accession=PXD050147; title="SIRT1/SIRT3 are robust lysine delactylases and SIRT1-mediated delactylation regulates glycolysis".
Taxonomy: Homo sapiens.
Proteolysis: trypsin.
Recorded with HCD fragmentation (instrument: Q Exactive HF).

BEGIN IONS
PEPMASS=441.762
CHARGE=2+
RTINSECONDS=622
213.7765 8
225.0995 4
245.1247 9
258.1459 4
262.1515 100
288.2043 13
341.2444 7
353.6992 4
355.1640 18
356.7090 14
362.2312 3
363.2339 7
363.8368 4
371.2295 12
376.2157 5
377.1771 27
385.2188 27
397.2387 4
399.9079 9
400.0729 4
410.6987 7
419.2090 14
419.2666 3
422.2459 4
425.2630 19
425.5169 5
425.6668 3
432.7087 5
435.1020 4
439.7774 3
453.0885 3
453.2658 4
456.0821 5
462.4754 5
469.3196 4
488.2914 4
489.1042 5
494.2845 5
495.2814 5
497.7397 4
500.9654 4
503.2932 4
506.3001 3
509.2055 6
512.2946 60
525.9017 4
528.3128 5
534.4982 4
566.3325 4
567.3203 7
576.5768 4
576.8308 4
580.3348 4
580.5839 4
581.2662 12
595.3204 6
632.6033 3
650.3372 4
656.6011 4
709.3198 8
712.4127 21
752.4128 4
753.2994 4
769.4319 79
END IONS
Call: LGK(lac)SHIR
Probability: 80%
Next best: LGK(lac)SHLR, probability 10%
The I/L forms fit the peaks equally well.
Measured neutral mass: 881.509 Da
Marked peaks for the leading candidate: 288.2043 y2 | 425.2630 y3 | 512.2946 y4 | 712.4127 y5 | 356.7090 y5++ | 769.4319 y6 | 385.2188 y6++ | 371.2295 b3 | 595.3204 b5 | 494.2845 y4-H2O | 752.4128 y6-NH3 | 376.2157 y6-H2O++ | 225.0995 internal SH | 258.1459 internal GK(lac)